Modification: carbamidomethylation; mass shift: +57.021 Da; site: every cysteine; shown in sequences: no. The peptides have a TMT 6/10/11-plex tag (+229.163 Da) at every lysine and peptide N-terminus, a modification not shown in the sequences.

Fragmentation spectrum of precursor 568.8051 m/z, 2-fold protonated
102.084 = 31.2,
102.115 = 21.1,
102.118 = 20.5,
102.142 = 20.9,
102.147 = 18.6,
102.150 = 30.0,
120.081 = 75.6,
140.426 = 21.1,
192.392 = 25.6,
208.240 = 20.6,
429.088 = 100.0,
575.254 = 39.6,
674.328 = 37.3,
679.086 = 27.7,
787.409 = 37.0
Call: DDDVLFAL, 90%
Monoisotopic mass: 1135.5964 Da
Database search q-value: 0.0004
Protein match: Target of myb1 homolog (Chicken) (Tom1, Q5XI21)
Location: 485-492
Protein's organism: Rattus norvegicus
Observed mass: 1135.596 Da
Residues the ladder does not order: D1-D3, F6-L8
Labelled peaks: 120.081 [imm F], 575.254 [b3], 674.328 [b4], 787.409 [b5]

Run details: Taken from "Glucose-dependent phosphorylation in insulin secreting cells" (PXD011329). Sample source (organism): Rattus norvegicus. Experimental condition: strain: INS-1E; material: cell lysate; medium: Krebs-Ringer bicarbonate HEPES buffer; multiplexed conditions: high glucose 16.7 mM and low glucose 2.5 mM at 5, 30 and 60 min. Proteins were proteolysed with trypsin. Measured on LTQ Orbitrap Elite.